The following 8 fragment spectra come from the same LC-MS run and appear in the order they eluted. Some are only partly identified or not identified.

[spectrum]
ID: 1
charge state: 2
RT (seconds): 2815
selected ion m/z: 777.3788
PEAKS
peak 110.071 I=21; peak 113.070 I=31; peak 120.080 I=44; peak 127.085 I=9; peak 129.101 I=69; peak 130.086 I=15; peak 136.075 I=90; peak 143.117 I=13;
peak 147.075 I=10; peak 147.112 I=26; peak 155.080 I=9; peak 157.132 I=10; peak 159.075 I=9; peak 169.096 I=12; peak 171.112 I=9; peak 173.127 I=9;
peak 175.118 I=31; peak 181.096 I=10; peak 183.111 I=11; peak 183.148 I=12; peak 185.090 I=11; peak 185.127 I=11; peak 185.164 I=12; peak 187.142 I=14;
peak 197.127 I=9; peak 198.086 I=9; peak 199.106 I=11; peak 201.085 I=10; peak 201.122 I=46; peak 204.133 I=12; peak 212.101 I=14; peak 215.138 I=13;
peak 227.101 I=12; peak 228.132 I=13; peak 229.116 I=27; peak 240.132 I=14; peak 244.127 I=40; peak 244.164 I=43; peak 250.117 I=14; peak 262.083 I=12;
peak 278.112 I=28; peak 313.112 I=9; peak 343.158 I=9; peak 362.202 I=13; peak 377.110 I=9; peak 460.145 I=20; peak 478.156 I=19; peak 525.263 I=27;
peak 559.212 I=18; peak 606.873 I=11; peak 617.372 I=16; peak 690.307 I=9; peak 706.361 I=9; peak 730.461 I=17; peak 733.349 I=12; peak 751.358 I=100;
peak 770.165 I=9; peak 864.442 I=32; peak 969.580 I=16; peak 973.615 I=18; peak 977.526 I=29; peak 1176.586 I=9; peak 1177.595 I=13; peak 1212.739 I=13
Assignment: (cam)-M(ox)GDTVLLPEYGGTK, 70%
Peaks accounted for:
129.101	y(1)-H2O
130.086	y(1)-NH3
136.075	Y immonium
147.112	y(1)
198.086	b(2)-CH4SO
262.083	b(2)
278.112	YGG internal
313.112	b(3)-CH4SO
362.202	y(4)
377.110	b(3)
460.145	b(4)-H2O
478.156	b(4)
525.263	y(5)
559.212	b(5)-H2O
690.307	b(6)
733.349	y(7)-H2O
751.358	y(7)
864.442	y(8)
977.526	y(9)

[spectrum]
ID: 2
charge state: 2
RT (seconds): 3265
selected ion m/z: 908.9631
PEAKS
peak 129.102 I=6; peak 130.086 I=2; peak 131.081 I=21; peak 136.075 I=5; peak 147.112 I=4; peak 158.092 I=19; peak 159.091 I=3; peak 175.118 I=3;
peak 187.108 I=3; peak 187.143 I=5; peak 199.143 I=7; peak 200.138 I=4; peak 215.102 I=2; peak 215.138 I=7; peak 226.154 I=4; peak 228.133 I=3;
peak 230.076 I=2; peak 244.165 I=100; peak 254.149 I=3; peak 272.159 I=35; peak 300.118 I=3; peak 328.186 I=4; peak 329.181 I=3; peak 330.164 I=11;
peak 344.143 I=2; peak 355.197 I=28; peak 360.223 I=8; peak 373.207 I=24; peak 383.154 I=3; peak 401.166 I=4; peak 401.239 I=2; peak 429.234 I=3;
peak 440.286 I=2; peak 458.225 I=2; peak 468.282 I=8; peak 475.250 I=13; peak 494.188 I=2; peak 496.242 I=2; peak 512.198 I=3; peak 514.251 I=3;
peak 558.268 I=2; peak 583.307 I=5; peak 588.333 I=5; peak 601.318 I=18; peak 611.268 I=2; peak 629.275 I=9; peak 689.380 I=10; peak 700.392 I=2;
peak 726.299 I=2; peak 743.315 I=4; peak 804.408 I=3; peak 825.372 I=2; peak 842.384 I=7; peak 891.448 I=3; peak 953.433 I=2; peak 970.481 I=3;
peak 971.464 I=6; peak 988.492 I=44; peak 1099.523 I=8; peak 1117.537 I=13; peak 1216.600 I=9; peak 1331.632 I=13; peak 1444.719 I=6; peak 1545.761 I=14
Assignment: (cam)-TITLDVEPSDTIDNVK, 55%
Peaks accounted for:
129.102	y(1)-H2O
130.086	y(1)-NH3
131.081	a(1)
147.112	y(1)
187.108	DV-CO internal
187.143	IT-CO internal
215.102	DV internal
215.138	IT internal
230.076	DN internal
244.165	a(2)
254.149	b(2)-H2O
272.159	b(2)
300.118	PSD internal
328.186	LDV internal
330.164	TLD internal
344.143	DVE internal
355.197	b(3)-H2O
360.223	y(3)
373.207	b(3)
401.166	PSDT internal
429.234	TLDV internal
458.225	y(4)-NH3
468.282	b(4)-H2O
475.250	y(4)
514.251	PSDTI internal
583.307	b(5)-H2O
588.333	y(5)
601.318	b(5)
629.275	PSDTID internal
689.380	y(6)
700.392	b(6)
804.408	y(7)
970.481	y(9)-H2O
971.464	y(9)-NH3
988.492	y(9)
1099.523	y(10)-H2O
1117.537	y(10)
1216.600	y(11)
1331.632	y(12)
1444.719	y(13)
1545.761	y(14)

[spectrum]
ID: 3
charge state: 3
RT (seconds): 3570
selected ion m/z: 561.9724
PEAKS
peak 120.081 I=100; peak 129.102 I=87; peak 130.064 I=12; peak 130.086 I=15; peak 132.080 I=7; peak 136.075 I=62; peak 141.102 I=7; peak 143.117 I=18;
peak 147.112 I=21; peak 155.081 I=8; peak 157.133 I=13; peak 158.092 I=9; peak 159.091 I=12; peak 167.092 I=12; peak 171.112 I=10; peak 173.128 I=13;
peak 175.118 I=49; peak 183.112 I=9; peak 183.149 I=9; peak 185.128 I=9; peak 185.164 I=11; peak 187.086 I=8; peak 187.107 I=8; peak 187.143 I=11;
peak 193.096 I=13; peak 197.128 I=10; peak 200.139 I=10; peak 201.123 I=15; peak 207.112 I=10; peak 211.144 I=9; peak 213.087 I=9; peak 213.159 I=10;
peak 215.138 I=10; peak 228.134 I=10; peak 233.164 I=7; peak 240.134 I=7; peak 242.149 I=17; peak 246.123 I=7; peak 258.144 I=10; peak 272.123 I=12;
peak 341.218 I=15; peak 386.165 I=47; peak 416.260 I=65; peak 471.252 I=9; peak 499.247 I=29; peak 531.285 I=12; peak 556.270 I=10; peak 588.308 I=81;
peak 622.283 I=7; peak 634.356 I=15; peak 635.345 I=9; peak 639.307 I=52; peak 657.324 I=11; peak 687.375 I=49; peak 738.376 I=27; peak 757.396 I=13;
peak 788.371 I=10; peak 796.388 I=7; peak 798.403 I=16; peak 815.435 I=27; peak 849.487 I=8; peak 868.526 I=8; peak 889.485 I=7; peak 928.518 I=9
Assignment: (cam)-VDNIGTVLQVGDGIAR, 65%; alternatively VD(cam)NIGTVLQVGDGIAR, 5%
Positional isomers that this scan does not fully resolve.
Peaks accounted for for the leading candidate:
129.102	a(1)
143.117	IG-CO internal
157.133	IA-CO internal
158.092	y(1)-NH3
171.112	IG internal
173.128	TV-CO internal
175.118	y(1)
183.112	TV-H2O internal
185.128	IA internal
185.164	VL-CO internal
200.139	NI-CO internal
201.123	TV internal
213.159	VL internal
228.134	NI internal
240.134	GTV-H2O internal
242.149	LQ internal
258.144	GTV internal
272.123	b(2)
341.218	VLQ internal
386.165	b(3)
416.260	y(4)
471.252	a(4)
499.247	b(4)
531.285	y(5)
556.270	b(5)
588.308	y(6)
639.307	b(6)-H2O
657.324	b(6)
687.375	y(7)
738.376	b(7)-H2O
798.403	y(8)-NH3
815.435	y(8)
928.518	y(9)

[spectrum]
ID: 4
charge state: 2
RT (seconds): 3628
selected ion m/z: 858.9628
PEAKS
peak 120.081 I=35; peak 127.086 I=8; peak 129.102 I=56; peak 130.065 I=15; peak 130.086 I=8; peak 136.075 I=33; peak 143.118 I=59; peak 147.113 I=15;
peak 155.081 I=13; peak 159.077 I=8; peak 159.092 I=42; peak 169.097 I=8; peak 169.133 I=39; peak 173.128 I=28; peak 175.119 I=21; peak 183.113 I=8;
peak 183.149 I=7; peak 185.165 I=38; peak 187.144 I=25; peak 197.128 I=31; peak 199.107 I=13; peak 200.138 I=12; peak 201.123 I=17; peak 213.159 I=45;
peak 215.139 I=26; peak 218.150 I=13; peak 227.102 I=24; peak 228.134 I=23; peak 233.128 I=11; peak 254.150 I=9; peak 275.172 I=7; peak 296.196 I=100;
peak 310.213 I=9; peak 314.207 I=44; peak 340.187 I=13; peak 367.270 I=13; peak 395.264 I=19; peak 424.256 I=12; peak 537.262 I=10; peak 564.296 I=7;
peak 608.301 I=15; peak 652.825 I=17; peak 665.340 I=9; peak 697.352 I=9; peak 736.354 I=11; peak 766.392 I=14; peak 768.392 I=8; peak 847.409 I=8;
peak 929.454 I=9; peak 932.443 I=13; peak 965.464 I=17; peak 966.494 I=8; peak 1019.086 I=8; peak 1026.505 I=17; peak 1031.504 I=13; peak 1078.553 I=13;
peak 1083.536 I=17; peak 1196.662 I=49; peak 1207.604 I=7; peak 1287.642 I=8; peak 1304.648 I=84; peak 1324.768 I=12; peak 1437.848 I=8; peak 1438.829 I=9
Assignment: VLTVPELTQQAFD(cam)AK, 75%
Peaks accounted for:
120.081	F immonium
129.102	y(1)-H2O
130.086	y(1)-NH3
147.113	y(1)
169.133	VP-CO internal
185.165	a(2)
187.144	LT-CO internal
197.128	VP internal
199.107	PE-CO internal
200.138	y(2)-H2O
201.123	y(2)-NH3
213.159	b(2)
215.139	LT internal
218.150	y(2)
227.102	PE internal
296.196	b(3)-H2O
314.207	b(3)
340.187	PEL internal
395.264	b(4)-H2O
537.262	y(4)
608.301	y(5)
652.825	y(11)++
697.352	PELTQQ internal
736.354	y(6)
965.464	y(8)
1078.553	y(9)
1207.604	y(10)
1304.648	y(11)

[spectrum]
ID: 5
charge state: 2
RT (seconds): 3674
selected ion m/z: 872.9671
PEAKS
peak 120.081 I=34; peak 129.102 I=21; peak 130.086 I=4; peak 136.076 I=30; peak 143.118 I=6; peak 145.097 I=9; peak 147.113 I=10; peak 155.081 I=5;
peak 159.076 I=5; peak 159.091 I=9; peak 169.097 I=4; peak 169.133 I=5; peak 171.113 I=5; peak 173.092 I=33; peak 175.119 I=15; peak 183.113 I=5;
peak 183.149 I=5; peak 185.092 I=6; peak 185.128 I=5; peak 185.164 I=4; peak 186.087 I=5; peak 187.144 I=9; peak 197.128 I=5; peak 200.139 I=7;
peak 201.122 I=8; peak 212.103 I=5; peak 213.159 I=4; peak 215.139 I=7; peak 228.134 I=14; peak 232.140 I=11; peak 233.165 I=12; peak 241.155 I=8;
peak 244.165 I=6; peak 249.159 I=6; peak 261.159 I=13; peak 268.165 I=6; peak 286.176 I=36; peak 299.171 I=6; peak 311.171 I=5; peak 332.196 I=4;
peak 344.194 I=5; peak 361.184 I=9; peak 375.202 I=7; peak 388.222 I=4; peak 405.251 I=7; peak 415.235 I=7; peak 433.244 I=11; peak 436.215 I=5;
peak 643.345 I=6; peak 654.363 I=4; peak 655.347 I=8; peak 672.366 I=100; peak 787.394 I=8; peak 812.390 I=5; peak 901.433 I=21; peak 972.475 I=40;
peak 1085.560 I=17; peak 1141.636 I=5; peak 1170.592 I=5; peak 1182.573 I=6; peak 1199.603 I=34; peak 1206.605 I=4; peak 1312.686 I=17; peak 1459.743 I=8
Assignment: TALFLNLANDPTIE(cam)R, 75%
Peaks accounted for:
120.081	F immonium
145.097	a(2)
155.081	b(2)-H2O
173.092	b(2)
175.119	y(1)
185.128	AL internal
186.087	AN internal
187.144	TI-CO internal
197.128	TI-H2O internal
200.139	LN-CO internal
215.139	TI internal
228.134	LN internal
233.165	LF-CO internal
261.159	LF internal
268.165	b(3)-H2O
286.176	b(3)
299.171	NLA internal
332.196	ALF internal
361.184	y(2)
375.202	FLN internal
405.251	a(4)
415.235	b(4)-H2O
433.244	b(4)
643.345	b(6)-NH3
654.363	y(5)-H2O
655.347	y(5)-NH3
672.366	y(5)
787.394	y(6)
901.433	y(7)
972.475	y(8)
1085.560	y(9)
1182.573	y(10)-NH3
1199.603	y(10)
1312.686	y(11)
1459.743	y(12)

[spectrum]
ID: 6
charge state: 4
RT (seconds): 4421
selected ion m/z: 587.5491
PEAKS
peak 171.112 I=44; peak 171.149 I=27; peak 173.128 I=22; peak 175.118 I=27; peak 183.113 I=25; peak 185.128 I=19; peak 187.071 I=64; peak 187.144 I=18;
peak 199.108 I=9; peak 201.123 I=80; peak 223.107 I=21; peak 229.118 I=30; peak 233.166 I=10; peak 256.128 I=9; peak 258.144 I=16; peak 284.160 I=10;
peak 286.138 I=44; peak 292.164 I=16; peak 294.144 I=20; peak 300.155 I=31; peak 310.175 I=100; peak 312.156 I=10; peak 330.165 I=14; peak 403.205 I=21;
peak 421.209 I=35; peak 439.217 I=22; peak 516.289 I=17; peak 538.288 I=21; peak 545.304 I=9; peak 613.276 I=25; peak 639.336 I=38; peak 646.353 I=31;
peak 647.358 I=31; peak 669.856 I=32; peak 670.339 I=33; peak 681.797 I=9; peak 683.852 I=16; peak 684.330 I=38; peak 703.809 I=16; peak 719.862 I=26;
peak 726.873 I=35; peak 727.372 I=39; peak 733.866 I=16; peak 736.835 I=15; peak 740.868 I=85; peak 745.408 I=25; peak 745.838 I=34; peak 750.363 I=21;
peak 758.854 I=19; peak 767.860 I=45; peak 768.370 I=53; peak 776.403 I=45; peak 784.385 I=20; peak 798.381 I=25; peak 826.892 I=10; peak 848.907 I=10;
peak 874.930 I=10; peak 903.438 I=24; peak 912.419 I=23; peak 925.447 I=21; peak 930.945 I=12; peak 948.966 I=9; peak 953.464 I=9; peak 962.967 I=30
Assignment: LGEVVTTIPTIGFNVETVEYK and a calcium ion in place of two protons (+37.947 Da), position not fixed by the fragments, 40%
Peaks accounted for:
171.112	b(2)
286.138	GEV internal
292.164	y(2)-H2O
300.155	b(3)
310.175	y(2)
312.156	TVE-H2O internal
330.165	TVE internal
421.209	y(3)-H2O
439.217	y(3)
538.288	y(4)
639.336	y(5)
758.854	y(13)-H2O++
767.860	y(13)++
874.930	y(15)++
925.447	y(16)++

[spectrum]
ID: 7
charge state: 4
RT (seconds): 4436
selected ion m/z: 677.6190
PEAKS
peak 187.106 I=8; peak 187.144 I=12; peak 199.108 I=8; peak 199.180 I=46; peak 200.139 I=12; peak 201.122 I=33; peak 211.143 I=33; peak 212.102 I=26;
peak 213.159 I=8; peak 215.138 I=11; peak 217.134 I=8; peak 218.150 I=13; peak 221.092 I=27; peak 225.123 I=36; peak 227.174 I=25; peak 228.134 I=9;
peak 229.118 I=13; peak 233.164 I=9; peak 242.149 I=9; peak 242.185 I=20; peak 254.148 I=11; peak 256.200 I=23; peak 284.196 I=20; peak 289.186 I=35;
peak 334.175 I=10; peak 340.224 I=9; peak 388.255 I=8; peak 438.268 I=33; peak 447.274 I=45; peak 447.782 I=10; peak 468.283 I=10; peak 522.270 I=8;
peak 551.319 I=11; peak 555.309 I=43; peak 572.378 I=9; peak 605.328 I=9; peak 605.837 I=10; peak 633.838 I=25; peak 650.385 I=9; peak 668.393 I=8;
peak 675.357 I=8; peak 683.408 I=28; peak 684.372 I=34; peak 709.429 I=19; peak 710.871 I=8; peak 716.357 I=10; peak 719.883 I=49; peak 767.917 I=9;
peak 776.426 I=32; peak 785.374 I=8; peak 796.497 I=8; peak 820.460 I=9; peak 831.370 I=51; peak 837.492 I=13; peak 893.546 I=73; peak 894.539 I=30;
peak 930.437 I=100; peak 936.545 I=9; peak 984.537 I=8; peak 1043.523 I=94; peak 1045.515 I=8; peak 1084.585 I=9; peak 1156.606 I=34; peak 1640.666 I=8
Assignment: KETEDLDVIIIATGSE(cam)VQHALVAAK, 70%
Peaks accounted for:
199.180	II-CO internal
200.139	y(2)-H2O
201.122	y(2)-NH3
213.159	VI internal
218.150	y(2)
227.174	II internal
228.134	VQ internal
229.118	DL internal
242.149	VAA internal
284.196	ALV internal
289.186	y(3)
388.255	y(4)
522.270	b(9)++
572.378	y(6)
605.328	y(11)++
633.838	y(12)++
675.357	y(13)-H2O++
684.372	y(13)++
709.429	y(7)
710.871	y(14)-H2O++
716.357	b(6)
719.883	y(14)++
767.917	y(15)-NH3++
776.426	y(15)++
820.460	y(8)-NH3
831.370	b(7)
837.492	y(8)
930.437	b(8)
936.545	y(9)
1043.523	b(9)
1156.606	b(10)

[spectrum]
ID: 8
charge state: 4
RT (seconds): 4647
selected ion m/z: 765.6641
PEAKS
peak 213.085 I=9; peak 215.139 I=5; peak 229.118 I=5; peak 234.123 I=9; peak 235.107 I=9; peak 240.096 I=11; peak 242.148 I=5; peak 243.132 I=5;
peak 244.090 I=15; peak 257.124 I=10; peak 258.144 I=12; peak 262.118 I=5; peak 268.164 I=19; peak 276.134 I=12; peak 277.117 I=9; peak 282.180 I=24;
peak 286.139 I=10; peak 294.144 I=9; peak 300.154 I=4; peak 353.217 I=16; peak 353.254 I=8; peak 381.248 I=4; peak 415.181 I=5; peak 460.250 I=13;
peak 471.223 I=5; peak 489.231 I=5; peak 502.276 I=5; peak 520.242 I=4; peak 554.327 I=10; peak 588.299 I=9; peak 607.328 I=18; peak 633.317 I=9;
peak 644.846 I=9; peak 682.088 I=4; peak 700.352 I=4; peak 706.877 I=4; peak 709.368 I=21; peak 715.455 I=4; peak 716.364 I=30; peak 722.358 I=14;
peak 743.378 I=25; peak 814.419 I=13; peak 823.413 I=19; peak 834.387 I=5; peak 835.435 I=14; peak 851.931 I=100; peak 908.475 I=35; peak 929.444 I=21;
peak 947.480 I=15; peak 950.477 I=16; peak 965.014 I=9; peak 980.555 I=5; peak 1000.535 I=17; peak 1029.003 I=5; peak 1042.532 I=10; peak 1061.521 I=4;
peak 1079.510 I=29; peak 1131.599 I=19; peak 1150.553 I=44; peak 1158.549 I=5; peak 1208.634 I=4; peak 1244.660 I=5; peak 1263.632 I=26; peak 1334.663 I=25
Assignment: (cam)-YKELQDIIAILGIDELSEEDRLTVAR, 15%; alternatively YKE(cam)LQDIIAILGIDELSEEDRLTVAR, 10%; alternatively YKELQD(cam)IIAILGIDELSEEDRLTVAR, 10%
Positional isomers that this scan does not fully resolve.
Peaks accounted for for the leading candidate:
286.139	GID internal
415.181	GIDE internal
588.299	y(10)++
644.846	y(11)++
700.352	y(12)-H2O++
709.368	y(12)++
715.455	y(6)
814.419	y(14)-H2O++
823.413	y(14)++
834.387	b(6)
851.931	y(15)++
908.475	y(16)++
947.480	b(7)
965.014	y(17)++
1000.535	y(18)++
1042.532	b(18)-NH3++
1131.599	b(9)

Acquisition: Sample source (organism): Phaeodactylum tricornutum. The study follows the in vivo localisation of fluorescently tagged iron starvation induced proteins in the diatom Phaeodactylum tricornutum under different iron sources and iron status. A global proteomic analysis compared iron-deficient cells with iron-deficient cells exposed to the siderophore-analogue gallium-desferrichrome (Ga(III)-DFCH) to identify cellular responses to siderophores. Cells grown in Mf medium, then 3 days iron-deficient ± 1 µM Ga(III)-DFCH; sonication with digitonin, acetone precipitation, trypsin digestion, ZipTip desalting; nanoLC C18 50 cm, 2 h gradient, Q Exactive Plus, HCD Top20 DDA. Sample conditions: material: cells. Digestion was done with trypsin. Mass spectrometer: Q Exactive Plus.